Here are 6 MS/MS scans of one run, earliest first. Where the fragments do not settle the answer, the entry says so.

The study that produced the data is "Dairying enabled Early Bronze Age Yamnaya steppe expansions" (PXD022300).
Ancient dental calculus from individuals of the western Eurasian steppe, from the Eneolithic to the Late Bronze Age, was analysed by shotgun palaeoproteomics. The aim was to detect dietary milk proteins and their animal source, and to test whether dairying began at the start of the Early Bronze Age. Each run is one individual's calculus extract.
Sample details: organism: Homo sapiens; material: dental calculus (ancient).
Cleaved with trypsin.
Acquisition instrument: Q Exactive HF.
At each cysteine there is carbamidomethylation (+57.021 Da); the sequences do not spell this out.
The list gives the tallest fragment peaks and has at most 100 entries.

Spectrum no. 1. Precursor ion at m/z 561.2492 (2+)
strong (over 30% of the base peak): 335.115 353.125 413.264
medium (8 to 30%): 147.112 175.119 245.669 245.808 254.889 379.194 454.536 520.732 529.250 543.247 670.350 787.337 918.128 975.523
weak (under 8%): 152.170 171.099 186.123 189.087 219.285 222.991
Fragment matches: no ion series assigned
Leading candidate: unassigned
Neutral mass: 1120.484 Da

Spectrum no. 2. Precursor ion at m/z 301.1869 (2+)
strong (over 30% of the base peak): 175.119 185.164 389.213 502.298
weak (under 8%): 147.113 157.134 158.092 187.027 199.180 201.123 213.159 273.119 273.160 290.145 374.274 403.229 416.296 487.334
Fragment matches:
ion	m/z
y1	147.113
y5	389.213
y6	502.298
b2	213.159
y2-NH3	201.123
a2	185.164
Leading candidate: VLGGGAK (weak, 50%) / another sequence or form (weak, 50%)
Neutral mass: 600.359 Da

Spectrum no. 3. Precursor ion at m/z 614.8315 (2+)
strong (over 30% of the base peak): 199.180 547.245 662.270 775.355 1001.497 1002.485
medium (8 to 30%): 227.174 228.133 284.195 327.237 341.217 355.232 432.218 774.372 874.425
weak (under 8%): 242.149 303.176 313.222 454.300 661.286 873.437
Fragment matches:
ion	m/z
y4	432.218
y7	775.355
y8	874.425
b3	242.149
b4	355.232
b5	454.300
a4	327.237
int(AIV)	284.195
int(GAIV)	341.217
Leading candidate: IGAIVDDLAEGR (strong, 90%)
Calculated monoisotopic mass: 1227.6459 Da | Error: +2.1 ppm | Share of listed intensity explained: 33% | Neutral mass: 1227.648 Da | Order not fixed by the main ion series: I1-A3, D6-L8, A9-R12

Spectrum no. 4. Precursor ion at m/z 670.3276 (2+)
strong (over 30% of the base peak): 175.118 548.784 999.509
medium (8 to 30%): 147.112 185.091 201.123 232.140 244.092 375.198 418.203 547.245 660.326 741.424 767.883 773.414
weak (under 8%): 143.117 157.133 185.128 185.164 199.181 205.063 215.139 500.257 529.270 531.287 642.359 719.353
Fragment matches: no ion series assigned
Leading candidate: not identified
Neutral mass: 1338.641 Da

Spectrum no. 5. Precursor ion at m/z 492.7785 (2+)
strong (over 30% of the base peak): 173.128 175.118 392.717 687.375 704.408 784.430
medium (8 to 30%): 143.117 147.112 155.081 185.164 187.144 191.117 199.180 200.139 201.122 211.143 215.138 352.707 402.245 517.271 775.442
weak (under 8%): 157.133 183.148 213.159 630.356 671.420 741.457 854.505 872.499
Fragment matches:
ion	m/z
y1	175.118
y4	402.245
y5	517.271
y6	630.356
y7	687.375
y8	784.430
y8++	392.717
b2	201.122
a2	173.128
int(PG)	155.081
int(IP-CO)	183.148
int(IP)	211.143
Leading candidate: SIPGLDIGGR (strong, 95%)
Calculated monoisotopic mass: 983.5400 Da | Error: +2.5 ppm | Share of listed intensity explained: 64% | Neutral mass: 983.542 Da | Order not fixed by the main ion series: S1-I2, I7-G9

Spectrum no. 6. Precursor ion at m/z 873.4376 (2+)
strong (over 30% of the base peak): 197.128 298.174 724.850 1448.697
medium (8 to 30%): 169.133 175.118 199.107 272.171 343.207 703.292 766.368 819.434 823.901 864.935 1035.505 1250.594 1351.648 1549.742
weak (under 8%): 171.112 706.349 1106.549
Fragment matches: no ion series assigned
Leading candidate: not identified
Neutral mass: 1744.861 Da